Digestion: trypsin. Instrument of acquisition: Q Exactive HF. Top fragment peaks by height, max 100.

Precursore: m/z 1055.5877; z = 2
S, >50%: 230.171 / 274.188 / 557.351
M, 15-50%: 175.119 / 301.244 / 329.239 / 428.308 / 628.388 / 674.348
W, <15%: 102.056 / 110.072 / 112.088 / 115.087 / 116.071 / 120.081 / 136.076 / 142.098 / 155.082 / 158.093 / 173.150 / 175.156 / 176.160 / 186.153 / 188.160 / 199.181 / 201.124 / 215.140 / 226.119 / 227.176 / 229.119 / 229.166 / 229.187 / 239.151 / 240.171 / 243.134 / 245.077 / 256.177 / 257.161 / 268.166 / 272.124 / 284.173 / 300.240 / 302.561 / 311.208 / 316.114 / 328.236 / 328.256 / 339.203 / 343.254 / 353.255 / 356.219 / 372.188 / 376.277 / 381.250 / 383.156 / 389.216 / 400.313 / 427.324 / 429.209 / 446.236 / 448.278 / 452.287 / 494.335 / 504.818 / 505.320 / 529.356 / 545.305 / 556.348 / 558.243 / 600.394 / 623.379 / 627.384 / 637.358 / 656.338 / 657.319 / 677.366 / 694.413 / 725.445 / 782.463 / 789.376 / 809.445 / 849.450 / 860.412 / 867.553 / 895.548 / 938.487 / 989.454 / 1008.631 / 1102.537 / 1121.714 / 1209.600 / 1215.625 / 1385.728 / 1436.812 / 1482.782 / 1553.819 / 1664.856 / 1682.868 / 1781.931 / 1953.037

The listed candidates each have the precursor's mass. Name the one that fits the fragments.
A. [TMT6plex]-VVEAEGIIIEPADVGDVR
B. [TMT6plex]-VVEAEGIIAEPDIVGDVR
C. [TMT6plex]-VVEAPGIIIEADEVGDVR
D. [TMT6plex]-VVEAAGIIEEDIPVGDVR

Answer: C
b and y ions matched to peaks: 14 for A, 14 for B, 26 for C and 13 for D.

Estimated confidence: 99%
Explained peaks:
102.06,imm E
112.09,imm R-NH3
155.08,PG internal
158.09,y1-NH3
175.12,y1
199.18,II-CO internal
201.12,VE-CO internal
215.14,IE-CO internal
226.12,APG internal
227.18,II internal
229.12,VE internal
230.17,intact tag
243.13,IE internal
245.08,DE internal
256.18,y2-H2O
257.16,y2-NH3
268.17,PGI internal
272.12,VGD internal
274.19,y2
301.24,a1
316.11,EAD internal
329.24,b1
339.20,APGI internal
356.22,IIE internal
372.19,y3-NH3
381.25,PGII internal
389.22,y3
400.31,a2
428.31,b2
429.21,y4-NH3
446.24,y4
494.34,PGIII internal
529.36,a3
545.31,y5
557.35,b3
600.39,a4
623.38,PGIIIE internal
628.39,b4
656.34,y6-H2O
657.32,y6-NH3
674.35,y6
725.45,b5
782.46,b6
789.38,y7
860.41,y8
867.55,a7
895.55,b7
989.45,y9
1008.63,b8
1102.54,y10
1121.71,b9
1215.63,y11
1385.73,y13
1436.81,b12
1482.78,y14
1553.82,y15
1664.86,y16-H2O
1682.87,y16
1781.93,y17